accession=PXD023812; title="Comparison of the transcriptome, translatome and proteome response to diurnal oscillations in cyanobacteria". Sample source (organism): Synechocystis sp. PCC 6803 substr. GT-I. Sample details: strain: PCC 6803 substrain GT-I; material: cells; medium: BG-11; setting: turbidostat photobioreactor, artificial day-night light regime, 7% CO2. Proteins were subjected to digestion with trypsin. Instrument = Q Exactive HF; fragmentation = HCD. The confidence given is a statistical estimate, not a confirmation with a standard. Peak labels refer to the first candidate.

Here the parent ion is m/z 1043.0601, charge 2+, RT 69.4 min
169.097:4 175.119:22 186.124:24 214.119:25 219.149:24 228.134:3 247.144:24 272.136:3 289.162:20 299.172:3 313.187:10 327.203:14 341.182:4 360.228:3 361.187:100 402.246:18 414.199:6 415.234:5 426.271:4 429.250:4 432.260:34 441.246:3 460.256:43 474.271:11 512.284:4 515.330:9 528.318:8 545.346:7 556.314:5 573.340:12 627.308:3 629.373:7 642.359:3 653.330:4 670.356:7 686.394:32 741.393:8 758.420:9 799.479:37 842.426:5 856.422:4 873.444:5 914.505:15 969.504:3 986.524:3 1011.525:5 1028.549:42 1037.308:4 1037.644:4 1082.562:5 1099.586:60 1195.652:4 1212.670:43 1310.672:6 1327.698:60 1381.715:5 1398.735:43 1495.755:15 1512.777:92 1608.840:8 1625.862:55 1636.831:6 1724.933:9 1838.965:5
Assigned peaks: 175.12 y1, 186.12 internal VN-28, 214.12 internal VN, 219.15 a2, 228.13 internal LN, 247.14 b2, 272.14 y2-17, 289.16 y2, 299.17 internal LNA, 313.19 internal VNV, 327.20 internal NVL, 361.19 b3, 402.25 y3, 414.20 internal LNAD, 426.27 internal VNVL, 432.26 a4, 441.25 internal NVLN, 460.26 b4, 515.33 y4, 545.35 a5, 556.31 b5-17, 573.34 b5, 629.37 y5, 670.36 b6-17, 686.39 y6, 741.39 b7-17, 758.42 b7, 799.48 y7, 856.42 b8-17, 873.44 b8, 914.51 y8, 969.50 b9-17, 986.52 b9, 1011.53 y9-17, 1028.55 y9, 1082.56 y10-17, 1099.59 y10, 1195.65 y11-17, 1212.67 y11, 1310.67 y12-17, 1327.70 y12, 1381.72 b13-18, 1398.74 y13, 1495.76 y14-17, 1512.78 y14, 1608.84 y15-17, 1625.86 y15, 1724.93 y16, 1838.97 y17
Sequence: FVNVLNADLANDLGNLLNR (0.99)
PTMs: none
Formula: C91H149N27O29
Calculated monoisotopic mass: 2084.1015 Da
Mass error: +2.0 ppm
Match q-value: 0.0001
Protein: Methionine--tRNA ligase (metG, Q55729)
Position in protein: 349-367
Taxon: Synechocystis sp.
Measured neutral mass: 2084.106 Da